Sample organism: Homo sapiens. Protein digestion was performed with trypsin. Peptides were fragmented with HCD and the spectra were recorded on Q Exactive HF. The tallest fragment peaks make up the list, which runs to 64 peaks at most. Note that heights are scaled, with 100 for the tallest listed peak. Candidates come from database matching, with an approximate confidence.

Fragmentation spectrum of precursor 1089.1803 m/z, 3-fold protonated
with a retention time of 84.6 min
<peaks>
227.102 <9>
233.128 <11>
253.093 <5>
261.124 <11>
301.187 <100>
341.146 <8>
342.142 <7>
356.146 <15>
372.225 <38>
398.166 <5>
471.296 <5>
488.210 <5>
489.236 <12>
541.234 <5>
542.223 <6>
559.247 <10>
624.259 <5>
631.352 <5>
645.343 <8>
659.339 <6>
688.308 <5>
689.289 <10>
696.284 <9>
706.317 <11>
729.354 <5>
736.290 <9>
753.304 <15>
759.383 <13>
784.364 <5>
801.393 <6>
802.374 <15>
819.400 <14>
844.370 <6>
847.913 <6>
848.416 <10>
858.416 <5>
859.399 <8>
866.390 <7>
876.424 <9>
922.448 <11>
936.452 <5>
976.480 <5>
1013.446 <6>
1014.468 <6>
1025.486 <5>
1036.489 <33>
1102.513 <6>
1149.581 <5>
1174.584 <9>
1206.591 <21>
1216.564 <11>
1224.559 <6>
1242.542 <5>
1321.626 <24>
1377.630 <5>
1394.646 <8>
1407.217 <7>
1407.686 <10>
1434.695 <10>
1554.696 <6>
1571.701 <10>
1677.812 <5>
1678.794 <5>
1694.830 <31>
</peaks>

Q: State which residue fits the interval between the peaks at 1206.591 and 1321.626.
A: The residue mass of aspartate (D) is 115.027, which matches the gap of 115.035.

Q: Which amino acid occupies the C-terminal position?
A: Lysine (K)

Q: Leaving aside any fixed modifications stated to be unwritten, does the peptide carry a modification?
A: Modified: yes (propionamide on C25).

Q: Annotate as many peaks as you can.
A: 301.187 y3, 372.225 y4, 471.296 y5, 645.343 y6, 759.383 y7, 922.448 y8, 1036.489 y9, 1149.581 y10, 1206.591 y11, 1321.626 y12, 1434.695 y13, 1694.830 y15, 847.913 y15^2, 1025.486 y18^2, 488.210 b5, 559.247 b6, 706.317 b7, 819.400 b8, 876.424 b9, 1102.513 b11, 1216.564 b12, 1571.701 b15, 1677.812 y15-NH3, 342.142 b4-H2O, 541.234 b6-H2O, 542.223 b6-NH3, 688.308 b7-H2O, 689.289 b7-NH3, 801.393 b8-H2O, 802.374 b8-NH3, 858.416 b9-H2O, 859.399 b9-NH3, 261.124 a3, 227.102 internal-PE, 341.146 internal-PEN, 356.146 internal-PEE, 398.166 internal-GPEN, 489.236 internal-PYLD, 659.339 internal-PYLDGI, 696.284 internal-PENPEE, 848.416 y15^2+i

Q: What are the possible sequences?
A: NSSAQAFLGPENPEEPYLDGINYNC(+71.04)VAPGK
ID confidence: strong, 90%
Lower-ranked matches: n/a